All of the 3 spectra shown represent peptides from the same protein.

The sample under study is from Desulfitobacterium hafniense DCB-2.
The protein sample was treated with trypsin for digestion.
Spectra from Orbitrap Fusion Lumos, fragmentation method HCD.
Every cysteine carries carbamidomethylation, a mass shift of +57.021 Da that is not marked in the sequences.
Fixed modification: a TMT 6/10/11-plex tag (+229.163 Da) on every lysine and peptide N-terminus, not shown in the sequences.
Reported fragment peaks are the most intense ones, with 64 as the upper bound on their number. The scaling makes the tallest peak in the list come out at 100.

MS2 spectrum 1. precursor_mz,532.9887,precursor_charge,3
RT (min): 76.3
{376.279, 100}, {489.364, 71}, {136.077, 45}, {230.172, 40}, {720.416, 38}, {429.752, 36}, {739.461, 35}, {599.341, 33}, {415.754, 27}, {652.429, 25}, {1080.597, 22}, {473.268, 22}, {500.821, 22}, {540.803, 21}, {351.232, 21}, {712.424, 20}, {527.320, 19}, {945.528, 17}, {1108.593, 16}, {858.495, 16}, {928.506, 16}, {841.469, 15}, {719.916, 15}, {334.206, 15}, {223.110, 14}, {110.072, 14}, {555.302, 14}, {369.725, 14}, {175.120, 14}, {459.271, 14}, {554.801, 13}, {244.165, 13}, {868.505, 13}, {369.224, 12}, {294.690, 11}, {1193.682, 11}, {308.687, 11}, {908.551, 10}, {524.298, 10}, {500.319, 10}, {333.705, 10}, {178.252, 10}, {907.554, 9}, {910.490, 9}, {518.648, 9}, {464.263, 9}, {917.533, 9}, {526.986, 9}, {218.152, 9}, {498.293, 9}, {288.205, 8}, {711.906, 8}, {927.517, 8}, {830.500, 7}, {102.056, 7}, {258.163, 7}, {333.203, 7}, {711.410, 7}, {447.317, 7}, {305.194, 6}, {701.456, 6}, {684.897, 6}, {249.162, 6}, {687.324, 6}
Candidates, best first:
- RETLESYIK (confidence 0.99)
Labelled peaks:
- 376.279: y1
- 489.364: y2
- 652.429: y3
- 739.461: y4
- 868.505: y5
- 258.163: b2++
- 308.687: b3++
- 858.495: b5
- 429.752: b5++
- 945.528: b6
- 473.268: b6++
- 1108.593: b7
- 554.801: b7++
- 1193.682: y8-H2O
- 498.293: b2-NH3
- 599.341: b3-NH3
- 712.424: b4-NH3
- 841.469: b5-NH3
- 927.517: b6-H2O
- 928.506: b6-NH3
- 464.263: b6-H2O++
- 830.500: a5
- 917.533: a6
- 1080.597: a7
- 526.986: prec-H2O+++
- 102.056: E immonium
- 136.077: Y immonium
- 230.172: tag ion
- 555.302: b7++ M+1

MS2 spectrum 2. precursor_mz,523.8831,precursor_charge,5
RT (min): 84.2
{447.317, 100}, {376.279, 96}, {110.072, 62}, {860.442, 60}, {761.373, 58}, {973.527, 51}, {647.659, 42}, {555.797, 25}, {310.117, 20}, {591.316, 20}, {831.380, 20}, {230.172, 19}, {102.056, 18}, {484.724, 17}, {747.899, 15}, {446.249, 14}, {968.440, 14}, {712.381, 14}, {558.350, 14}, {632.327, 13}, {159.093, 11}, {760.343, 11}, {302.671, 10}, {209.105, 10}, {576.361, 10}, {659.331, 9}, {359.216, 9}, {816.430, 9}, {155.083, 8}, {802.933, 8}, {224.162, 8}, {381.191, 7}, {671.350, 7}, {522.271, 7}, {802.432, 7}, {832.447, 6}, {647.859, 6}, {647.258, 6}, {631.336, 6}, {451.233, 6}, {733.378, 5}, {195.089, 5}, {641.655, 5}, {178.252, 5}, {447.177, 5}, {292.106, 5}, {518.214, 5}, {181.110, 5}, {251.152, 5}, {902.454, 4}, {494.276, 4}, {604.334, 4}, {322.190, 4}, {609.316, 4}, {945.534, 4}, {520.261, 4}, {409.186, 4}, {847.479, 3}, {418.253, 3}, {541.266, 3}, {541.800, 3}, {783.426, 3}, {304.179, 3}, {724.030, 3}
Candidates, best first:
- ESWEVIHAIEAHHGDVEAK (confidence 0.99)
Labelled peaks:
- 376.279: y1
- 447.317: y2
- 224.162: y2++
- 576.361: y3
- 847.479: y6
- 359.216: b1
- 446.249: b2
- 632.327: b3
- 761.373: b4
- 860.442: b5
- 973.527: b6
- 555.797: b7++
- 591.316: b8++
- 647.859: b9++
- 712.381: b10++
- 747.899: b11++
- 816.430: b12++
- 609.316: b14+++
- 647.659: b15+++
- 558.350: y3-H2O
- 418.253: a2
- 604.334: a3
- 733.378: a4
- 832.447: a5
- 945.534: a6
- 181.110: internal-HA-CO
- 195.089: internal-HG
- 209.105: internal-HA
- 251.152: internal-IH
- 310.117: internal-HGD
- 322.190: internal-IHA
- 409.186: internal-HGDV
- 447.177: internal-HHGD
- 451.233: internal-HAIE
- 102.056: E immonium
- 110.072: H immonium
- 159.093: W immonium
- 230.172: tag ion

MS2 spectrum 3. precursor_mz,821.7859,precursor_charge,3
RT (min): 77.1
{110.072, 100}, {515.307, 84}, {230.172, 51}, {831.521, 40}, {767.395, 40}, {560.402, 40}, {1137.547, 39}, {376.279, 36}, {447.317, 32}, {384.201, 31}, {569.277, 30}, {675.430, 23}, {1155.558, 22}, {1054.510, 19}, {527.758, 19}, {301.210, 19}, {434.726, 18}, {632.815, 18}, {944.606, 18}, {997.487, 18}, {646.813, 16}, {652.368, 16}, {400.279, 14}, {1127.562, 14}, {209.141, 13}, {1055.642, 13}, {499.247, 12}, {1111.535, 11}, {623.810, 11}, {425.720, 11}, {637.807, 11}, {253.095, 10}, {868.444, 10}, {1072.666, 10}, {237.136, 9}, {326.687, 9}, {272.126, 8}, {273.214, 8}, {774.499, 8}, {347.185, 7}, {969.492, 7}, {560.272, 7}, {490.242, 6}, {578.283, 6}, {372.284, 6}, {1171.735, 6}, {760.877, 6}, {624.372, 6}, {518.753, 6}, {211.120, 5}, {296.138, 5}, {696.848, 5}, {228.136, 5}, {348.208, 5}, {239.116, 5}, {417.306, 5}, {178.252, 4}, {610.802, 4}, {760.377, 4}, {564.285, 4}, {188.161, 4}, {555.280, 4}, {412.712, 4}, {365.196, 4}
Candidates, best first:
- AVDHDTEGTHVQIGVDLAK (confidence 0.99)
Labelled peaks:
- 376.279: y1
- 447.317: y2
- 560.402: y3
- 675.430: y4
- 774.499: y5
- 831.521: y6
- 944.606: y7
- 1072.666: y8
- 1171.735: y9
- 301.210: b1
- 400.279: b2
- 515.307: b3
- 652.368: b4
- 326.687: b4++
- 767.395: b5
- 384.201: b5++
- 868.444: b6
- 434.726: b6++
- 997.487: b7
- 499.247: b7++
- 1054.510: b8
- 527.758: b8++
- 1155.558: b9
- 578.283: b9++
- 646.813: b10++
- 760.377: b12++
- 1055.642: y8-NH3
- 425.720: b6-H2O++
- 490.242: b7-H2O++
- 518.753: b8-H2O++
- 1137.547: b9-H2O
- 569.277: b9-H2O++
- 637.807: b10-H2O++
- 273.214: a1
- 372.284: a2
- 624.372: a4
- 969.492: a7
- 1127.562: a9
- 209.141: internal-HV-CO
- 211.120: internal-TH-CO
- 228.136: internal-VQ
- 237.136: internal-HV
- 239.116: internal-TH
- 253.095: internal-DH
- 272.126: internal-GVD
- 296.138: internal-GTH
- 365.196: internal-HVQ
- 110.072: H immonium
- 230.172: tag ion
- 760.877: b12++ M+1

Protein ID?
Ribonuclease Y (rny, Q24W62).

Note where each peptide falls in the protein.
AVDHDTEGTHVQIGVDLAK (377-395), ESWEVIHAIEAHHGDVEAK (399-417), RETLESYIK (439-447).

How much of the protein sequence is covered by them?
47 of the 524 residues, or 9%.